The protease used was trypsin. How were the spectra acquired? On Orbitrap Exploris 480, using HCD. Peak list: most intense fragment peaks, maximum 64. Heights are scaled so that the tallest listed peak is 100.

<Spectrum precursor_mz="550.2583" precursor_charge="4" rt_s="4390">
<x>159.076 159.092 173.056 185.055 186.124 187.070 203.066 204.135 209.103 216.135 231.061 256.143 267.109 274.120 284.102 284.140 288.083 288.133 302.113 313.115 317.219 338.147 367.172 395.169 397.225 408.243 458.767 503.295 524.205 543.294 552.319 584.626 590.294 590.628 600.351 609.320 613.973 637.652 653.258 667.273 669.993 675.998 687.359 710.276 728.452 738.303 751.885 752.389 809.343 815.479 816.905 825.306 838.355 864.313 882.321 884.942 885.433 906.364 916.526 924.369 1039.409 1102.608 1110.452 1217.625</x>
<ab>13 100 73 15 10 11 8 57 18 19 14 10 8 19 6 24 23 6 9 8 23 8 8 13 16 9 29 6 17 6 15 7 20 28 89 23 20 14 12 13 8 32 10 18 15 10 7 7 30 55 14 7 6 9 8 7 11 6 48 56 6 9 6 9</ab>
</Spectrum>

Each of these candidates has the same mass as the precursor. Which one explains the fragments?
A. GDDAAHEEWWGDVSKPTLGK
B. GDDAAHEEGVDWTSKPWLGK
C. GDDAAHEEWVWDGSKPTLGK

B, namely GDDAAHEEGVDWTSKPWLGK. Matching b and y ions: 12 for A, 23 for B and 13 for C.

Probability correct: 99%
Peak labels:
- 159.076: internal DA-CO
- 159.092: immonium W
- 173.056: b2
- 186.124: y2-H2O
- 187.070: internal DA
- 203.066: internal DD-CO
- 204.135: y2
- 209.103: internal AH
- 216.135: internal SK
- 231.061: internal DD
- 256.143: internal PW-CO
- 267.109: internal HE
- 274.120: internal DW-CO
- 284.140: internal PW
- 288.083: b3
- 288.133: internal WT
- 302.113: internal DW
- 317.219: y3
- 338.147: internal AHE
- 395.169: internal DAAH
- 397.225: internal PWL
- 408.243: y7²⁺
- 458.767: y8²⁺
- 503.295: y4
- 543.294: y9-NH3²⁺
- 590.294: y15³⁺
- 590.628: y15³⁺ iso1
- 600.351: y5
- 609.320: y10²⁺
- 613.973: y16³⁺
- 637.652: y17³⁺
- 675.998: y18³⁺
- 687.359: y12²⁺
- 728.452: y6
- 751.885: y13²⁺
- 752.389: y13²⁺ iso1
- 815.479: y7
- 825.306: b8
- 864.313: b9-H2O
- 882.321: b9
- 884.942: y15²⁺
- 916.526: y8
- 1102.608: y9
- 1217.625: y10